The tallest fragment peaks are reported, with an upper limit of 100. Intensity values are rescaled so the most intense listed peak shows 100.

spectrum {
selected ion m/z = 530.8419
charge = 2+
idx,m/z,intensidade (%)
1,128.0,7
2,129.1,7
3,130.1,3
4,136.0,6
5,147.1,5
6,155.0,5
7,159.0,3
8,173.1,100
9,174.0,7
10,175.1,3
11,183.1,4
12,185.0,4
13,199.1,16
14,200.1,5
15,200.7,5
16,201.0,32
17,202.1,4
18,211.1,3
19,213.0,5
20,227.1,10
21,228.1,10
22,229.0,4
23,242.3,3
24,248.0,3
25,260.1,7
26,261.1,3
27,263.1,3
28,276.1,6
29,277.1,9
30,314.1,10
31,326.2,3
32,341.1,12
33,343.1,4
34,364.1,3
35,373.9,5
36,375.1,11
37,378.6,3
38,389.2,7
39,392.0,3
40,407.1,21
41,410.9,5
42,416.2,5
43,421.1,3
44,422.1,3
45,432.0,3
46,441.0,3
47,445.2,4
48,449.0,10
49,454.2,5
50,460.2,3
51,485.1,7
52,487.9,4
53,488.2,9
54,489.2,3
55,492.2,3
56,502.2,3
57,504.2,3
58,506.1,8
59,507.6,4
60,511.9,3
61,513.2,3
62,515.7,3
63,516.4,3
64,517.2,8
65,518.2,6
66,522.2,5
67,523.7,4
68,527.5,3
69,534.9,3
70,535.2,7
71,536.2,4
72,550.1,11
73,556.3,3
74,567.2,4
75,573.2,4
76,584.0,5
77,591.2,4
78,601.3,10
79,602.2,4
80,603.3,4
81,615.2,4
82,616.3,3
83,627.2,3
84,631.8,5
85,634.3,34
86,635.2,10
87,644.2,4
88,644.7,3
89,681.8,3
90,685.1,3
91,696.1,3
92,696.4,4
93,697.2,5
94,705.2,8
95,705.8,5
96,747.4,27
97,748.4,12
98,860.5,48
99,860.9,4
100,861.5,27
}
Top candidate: TVLIVQFLK
Confidence: 99%
Other possibilities: -
Molecular formula: C52H89N11O12
Error: +0.0 ppm
Bonds covered: 7 of 8
Protein: Cob(I)yrinic acid a,c-diamide adenosyltransferase (Tery_2088, Q113J6)
Residues: 51-59
Species: Trichodesmium erythraeum
Neutral mass: 1059.669 Da
Order taken from the database: T1-V2
Fragment annotation:
147.1 y1
173.1 a2
183.1 b2-18
201.0 b2
260.1 y2
314.1 b3
389.2 y3-18
407.1 y3
517.2 y4-18
535.2 y4
634.3 y5
635.2 y5 iso1
747.4 y6
748.4 y6 iso1
860.5 y7

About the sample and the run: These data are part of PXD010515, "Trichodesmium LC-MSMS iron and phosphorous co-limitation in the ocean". Material from Trichodesmium erythraeum IMS101 was analysed. Protease: trypsin. Instrument | Orbitrap Fusion. Expect fragment mass errors of up to 0.5 m/z.